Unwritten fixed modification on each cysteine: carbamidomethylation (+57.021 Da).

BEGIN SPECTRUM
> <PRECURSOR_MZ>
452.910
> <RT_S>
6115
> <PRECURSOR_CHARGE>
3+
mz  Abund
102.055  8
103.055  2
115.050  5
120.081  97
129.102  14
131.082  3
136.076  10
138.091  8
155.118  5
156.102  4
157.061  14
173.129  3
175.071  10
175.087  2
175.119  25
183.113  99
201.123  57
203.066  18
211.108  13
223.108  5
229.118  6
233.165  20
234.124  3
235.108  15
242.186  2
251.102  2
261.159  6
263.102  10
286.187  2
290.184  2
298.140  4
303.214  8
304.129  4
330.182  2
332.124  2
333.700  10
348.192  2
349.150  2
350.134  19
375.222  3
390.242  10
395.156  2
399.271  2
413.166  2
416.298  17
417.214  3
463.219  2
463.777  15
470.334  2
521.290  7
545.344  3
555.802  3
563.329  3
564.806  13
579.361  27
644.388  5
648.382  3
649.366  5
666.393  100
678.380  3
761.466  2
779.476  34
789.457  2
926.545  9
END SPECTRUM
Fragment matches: {"175.12": "y1", "303.21": "y2", "416.30": "y3", "579.36": "y4", "290.18": "y4^2", "666.39": "y5", "333.70": "y5^2", "779.48": "y6", "390.24": "y6^2", "926.55": "y7", "463.78": "y7^2", "521.29": "y8^2", "564.81": "y9^2", "229.12": "b2", "286.19": "y2-NH3", "399.27": "y3-NH3", "648.38": "y5-H2O", "649.37": "y5-NH3", "761.47": "y6-H2O", "555.80": "y9-H2O^2", "211.11": "b2-H2O", "298.14": "b3-H2O", "413.17": "b4-H2O", "102.06": "a1", "201.12": "a2", "175.07": "internal SD-CO", "203.07": "internal SD", "223.11": "internal SY-CO", "233.17": "internal FL-CO", "235.11": "internal DF-CO", "242.19": "internal LK", "251.10": "internal SY", "261.16": "internal FL", "263.10": "internal DF", "330.18": "internal FLS-H2O", "332.12": "internal SDF-H2O", "348.19": "internal FLS", "350.13": "internal SDF", "463.22": "internal SDFL", "120.08": "imm(F)", "136.08": "imm(Y)"}
Leading candidate: EVSDFLSYLKR, 99%
Calculated mass: 1355.7085 Da
Matched intensity: 76%
Cleavages seen: 9 of 10
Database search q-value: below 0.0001
Order not fixed by the main ion series: E1-V2

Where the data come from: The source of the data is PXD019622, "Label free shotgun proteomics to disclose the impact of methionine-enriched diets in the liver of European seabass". Organism(s): Dicentrarchus labrax. Sample details: material: liver; time: 85 days of feeding. Enzyme: trypsin. The peptides were measured on Q Exactive.